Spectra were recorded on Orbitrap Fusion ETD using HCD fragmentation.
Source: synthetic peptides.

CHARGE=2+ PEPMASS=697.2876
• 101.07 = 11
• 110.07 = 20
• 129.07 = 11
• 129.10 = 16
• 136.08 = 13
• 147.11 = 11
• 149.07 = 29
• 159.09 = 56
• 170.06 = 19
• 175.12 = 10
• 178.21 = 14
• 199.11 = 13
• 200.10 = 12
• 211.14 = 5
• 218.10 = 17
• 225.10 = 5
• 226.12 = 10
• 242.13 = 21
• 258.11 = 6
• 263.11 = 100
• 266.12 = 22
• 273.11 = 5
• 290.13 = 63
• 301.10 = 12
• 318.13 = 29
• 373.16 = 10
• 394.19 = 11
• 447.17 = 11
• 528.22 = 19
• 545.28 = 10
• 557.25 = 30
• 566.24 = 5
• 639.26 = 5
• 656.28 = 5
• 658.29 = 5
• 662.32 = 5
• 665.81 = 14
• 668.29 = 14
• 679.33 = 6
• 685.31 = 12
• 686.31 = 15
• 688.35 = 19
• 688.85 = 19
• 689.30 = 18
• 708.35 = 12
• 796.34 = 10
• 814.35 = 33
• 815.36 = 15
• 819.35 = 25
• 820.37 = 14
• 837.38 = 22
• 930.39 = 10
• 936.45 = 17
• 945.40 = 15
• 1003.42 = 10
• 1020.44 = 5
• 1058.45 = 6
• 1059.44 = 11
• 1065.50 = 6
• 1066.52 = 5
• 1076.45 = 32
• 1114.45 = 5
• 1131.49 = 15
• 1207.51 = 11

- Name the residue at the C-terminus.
  The residue is methionine (M).

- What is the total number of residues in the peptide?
  Its length is 10 residues.

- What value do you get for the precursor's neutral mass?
  The neutral mass is 1392.561 Da, from (m/z − 1.00728) × 2.

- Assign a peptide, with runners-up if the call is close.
  WMEQYQHQPM(ox)
Confidence: near certain, 99%

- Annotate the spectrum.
  263.11 -> y2 | 290.13 -> a2 | 159.09 -> Imm-W | 1076.45 -> y8 | 557.25 -> QYQH internal | 318.13 -> b2 | 819.35 -> y6 | 266.12 -> QH internal | 110.07 -> Imm-H | 528.22 -> y4 | 1131.49 -> b8 | 136.08 -> Imm-Y | 199.11 -> y2-CH4SO | 1207.51 -> y9 | 101.07 -> Imm-Q | 1059.44 -> y8-NH3 | 447.17 -> b3 | 394.19 -> QHQ internal | 226.12 -> QP internal | 930.39 -> y7-NH3 | 1003.42 -> b7 | 373.16 -> y3-H2O | 1058.45 -> y8-H2O | 258.11 -> EQ internal | 1114.45 -> b8-NH3 | 656.28 -> y5 | 566.24 -> b8 2+ | 639.26 -> y5-NH3

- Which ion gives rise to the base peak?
  m/z: 263.11 | Ion: y2 | Description: the last 2 residues (PM), charge 1+

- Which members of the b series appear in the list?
  b2, b3, b7 and b8.

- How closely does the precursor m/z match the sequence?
  We calculate m/z 697.2868, so the error is +1.1 ppm.

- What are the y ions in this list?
  y2, y4, y5, y6, y8 and y9.